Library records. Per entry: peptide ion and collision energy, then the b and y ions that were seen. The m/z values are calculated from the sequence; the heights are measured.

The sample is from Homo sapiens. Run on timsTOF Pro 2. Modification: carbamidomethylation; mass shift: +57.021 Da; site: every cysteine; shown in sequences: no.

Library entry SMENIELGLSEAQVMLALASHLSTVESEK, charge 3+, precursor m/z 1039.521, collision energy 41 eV
{348.122, 100} b3 | {462.165, 67} b4 | {558.780, 90} y10^2 | {575.249, 51} b5 | {704.292, 84} b6
{817.376, 38} b7 | {874.398, 54} b8 | {957.504, 80} y18^2 | {987.482, 57} b9 | {1022.025, 98} y19^2
{1065.541, 51} y20^2 | {1074.514, 43} b10 | {1150.594, 39} y22^2 | {1207.136, 50} y23^2 | {1263.633, 71} b24^2
{1271.657, 45} y24^2

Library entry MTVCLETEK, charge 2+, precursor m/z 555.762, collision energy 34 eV
{332.164, 90} b3 | {377.203, 72} y3 | {492.194, 68} b4 | {506.246, 56} y4 | {619.330, 22} y5
{779.360, 100} y6 | {878.429, 83} y7 | {979.477, 63} y8

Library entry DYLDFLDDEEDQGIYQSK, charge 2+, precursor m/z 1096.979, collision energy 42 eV
{234.145, 26} y2 | {279.098, 36} b2 | {362.203, 58} y3 | {392.182, 31} b3 | {507.209, 84} b4
{525.267, 100} y4 | {638.351, 49} y5 | {654.277, 62} b5 | {695.372, 32} y6 | {767.361, 97} b6
{823.431, 50} y7 | {882.388, 36} b7 | {938.458, 48} y8 | {997.415, 51} b8 | {1067.500, 26} y9
{1126.458, 27} b9 | {1196.543, 10} y10 | {1255.500, 5} b10 | {1311.570, 17} y11 | {1370.527, 12} b11
{1426.597, 50} y12 | {1498.586, 11} b12 | {1539.681, 11} y13 | {1555.607, 34} b13 | {1668.691, 5} b14
{1686.749, 18} y14

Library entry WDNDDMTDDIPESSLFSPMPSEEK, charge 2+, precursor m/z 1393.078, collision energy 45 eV
{646.210, 86} b5 | {817.376, 29} y7 | {904.408, 100} y8 | {993.325, 44} b8 | {1108.352, 99} b9
{1221.436, 94} b10 | {1251.593, 91} y11 | {1564.720, 27} y14

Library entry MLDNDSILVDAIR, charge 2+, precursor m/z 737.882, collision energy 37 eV
{245.132, 82} b2 | {288.203, 46} y2 | {359.240, 75} y3 | {360.159, 51} b3 | {474.202, 68} b4
{474.267, 100} y4 | {573.336, 76} y5 | {589.229, 53} b5 | {686.420, 79} y6 | {799.504, 41} y7
{886.536, 54} y8 | {1001.497, 45} b9 | {1001.563, 92} y9 | {1115.605, 48} y10 | {1230.632, 90} y11
{1343.717, 41} y12

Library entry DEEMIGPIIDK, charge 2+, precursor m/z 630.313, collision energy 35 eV
{245.077, 13} b2 | {262.140, 19} y2 | {374.119, 100} b3 | {375.224, 37} y3 | {488.308, 12} y4
{505.160, 27} b4 | {585.361, 21} y5 | {618.244, 10} b5 | {642.382, 85} y6 | {675.265, 6} b6
{755.466, 33} y7 | {772.318, 18} b7 | {885.402, 6} b8 | {886.507, 23} y8 | {1015.549, 17} y9
{1144.592, 12} y10

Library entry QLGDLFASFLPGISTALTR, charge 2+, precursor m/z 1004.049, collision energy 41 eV
{242.150, 30} b2 | {276.167, 82} y2 | {414.198, 18} b4 | {460.288, 44} y4 | {527.282, 27} b5
{648.367, 48} y6 | {674.351, 37} b6 | {745.388, 52} b7 | {761.452, 47} y7 | {818.473, 58} y8
{832.420, 37} b8 | {915.526, 100} y9 | {979.488, 45} b9 | {1028.610, 18} y10 | {1092.572, 27} b10
{1175.678, 14} y11 | {1262.710, 61} y12 | {1333.747, 7} y13 | {1480.816, 7} y14

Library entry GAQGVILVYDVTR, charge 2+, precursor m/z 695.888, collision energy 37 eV
{257.124, 21} b3 | {314.146, 27} b4 | {375.235, 44} y3 | {413.214, 69} b5 | {490.262, 9} y4
{526.298, 29} b6 | {639.382, 23} b7 | {653.325, 48} y5 | {752.394, 100} y6 | {865.478, 38} y7
{978.562, 50} y8 | {1077.630, 4} y9 | {1134.652, 10} y10